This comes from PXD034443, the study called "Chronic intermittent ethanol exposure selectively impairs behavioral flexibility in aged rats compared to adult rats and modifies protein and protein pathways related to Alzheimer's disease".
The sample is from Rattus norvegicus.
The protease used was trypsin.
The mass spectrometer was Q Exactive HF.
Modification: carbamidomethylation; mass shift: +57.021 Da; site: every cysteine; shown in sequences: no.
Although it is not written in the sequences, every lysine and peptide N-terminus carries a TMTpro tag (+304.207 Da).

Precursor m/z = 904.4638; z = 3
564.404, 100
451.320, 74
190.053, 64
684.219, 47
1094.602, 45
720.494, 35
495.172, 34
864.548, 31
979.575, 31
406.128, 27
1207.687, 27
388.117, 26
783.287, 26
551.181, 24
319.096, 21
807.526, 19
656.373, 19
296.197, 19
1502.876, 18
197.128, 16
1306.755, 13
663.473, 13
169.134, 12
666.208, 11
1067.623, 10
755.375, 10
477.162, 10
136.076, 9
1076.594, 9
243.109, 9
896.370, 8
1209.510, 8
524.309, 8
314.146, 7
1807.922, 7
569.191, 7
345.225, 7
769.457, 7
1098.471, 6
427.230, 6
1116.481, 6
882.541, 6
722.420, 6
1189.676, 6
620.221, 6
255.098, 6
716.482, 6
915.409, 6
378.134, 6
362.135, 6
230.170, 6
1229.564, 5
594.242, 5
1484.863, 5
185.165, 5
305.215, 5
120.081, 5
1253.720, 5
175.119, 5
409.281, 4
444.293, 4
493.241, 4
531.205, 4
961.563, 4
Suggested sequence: TM[Oxidation]MACGGSIQTSVNALIPDVLGR
Confidence in the match: 50%
Could also be: TMM[Oxidation]ACGGSIQTSVNALIPDVLGR (prob. 40%)
These differ only in where the modification sits.
From protein: T-complex protein 1 subunit eta (Cct7, A0A8I6AR12); Neutral mass: 2710.370 Da
Peak identities under the best match:
656.373: y6+
1067.623: y10+
755.375: b4+
345.225: y3+
769.457: y7+
1098.471: b8-H2O+
1116.481: b8+
882.541: y8+
915.409: b5+
1229.564: b9+
305.215: cleaved tag
1253.720: y12+
175.119: y1+
444.293: y4+